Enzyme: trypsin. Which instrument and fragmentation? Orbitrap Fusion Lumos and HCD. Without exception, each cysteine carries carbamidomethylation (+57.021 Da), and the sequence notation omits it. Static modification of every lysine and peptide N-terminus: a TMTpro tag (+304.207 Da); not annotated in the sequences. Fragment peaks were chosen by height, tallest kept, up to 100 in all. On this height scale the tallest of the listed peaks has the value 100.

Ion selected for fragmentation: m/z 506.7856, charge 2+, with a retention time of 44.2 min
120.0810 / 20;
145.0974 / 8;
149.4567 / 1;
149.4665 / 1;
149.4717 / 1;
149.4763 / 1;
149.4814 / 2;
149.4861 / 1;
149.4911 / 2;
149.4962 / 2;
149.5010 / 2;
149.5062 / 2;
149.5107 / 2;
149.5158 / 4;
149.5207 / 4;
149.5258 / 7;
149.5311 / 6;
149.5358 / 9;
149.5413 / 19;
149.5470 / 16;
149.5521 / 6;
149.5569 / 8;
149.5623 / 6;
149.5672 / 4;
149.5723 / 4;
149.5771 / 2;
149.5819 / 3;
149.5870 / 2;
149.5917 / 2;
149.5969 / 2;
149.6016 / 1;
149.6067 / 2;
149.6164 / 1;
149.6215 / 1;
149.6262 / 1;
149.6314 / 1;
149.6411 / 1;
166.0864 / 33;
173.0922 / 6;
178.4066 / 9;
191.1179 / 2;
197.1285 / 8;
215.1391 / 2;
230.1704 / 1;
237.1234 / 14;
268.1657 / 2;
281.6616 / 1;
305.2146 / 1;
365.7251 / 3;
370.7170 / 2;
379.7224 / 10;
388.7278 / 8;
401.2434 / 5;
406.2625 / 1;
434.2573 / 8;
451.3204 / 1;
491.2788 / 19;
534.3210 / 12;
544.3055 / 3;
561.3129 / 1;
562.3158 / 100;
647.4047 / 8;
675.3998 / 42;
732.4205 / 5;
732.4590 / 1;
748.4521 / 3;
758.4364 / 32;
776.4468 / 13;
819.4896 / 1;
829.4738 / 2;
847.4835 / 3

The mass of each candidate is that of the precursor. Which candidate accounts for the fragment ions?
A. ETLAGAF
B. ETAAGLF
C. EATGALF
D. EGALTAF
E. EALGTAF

The answer is EGALTAF, option D. Totals of matched b and y ions: 5 for A, 3 for B, 3 for C, 8 for D and 6 for E.

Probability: 99%
Peak annotations:
| m/z | ion |
|---|---|
| 120.0810 | imm. F |
| 145.0974 | internal-TA-CO |
| 166.0864 | y1 |
| 173.0922 | internal-TA |
| 197.1285 | internal-LT-H2O |
| 215.1391 | internal-LT |
| 237.1234 | y2 |
| 305.2146 | cleaved tag |
| 406.2625 | a1 |
| 434.2573 | b1 |
| 491.2788 | b2 |
| 534.3210 | a3 |
| 544.3055 | b3-H2O |
| 562.3158 | b3 |
| 647.4047 | a4 |
| 675.3998 | b4 |
| 748.4521 | a5 |
| 758.4364 | b5-H2O |
| 776.4468 | b5 |
| 819.4896 | a6 |
| 829.4738 | b6-H2O |
| 847.4835 | b6 |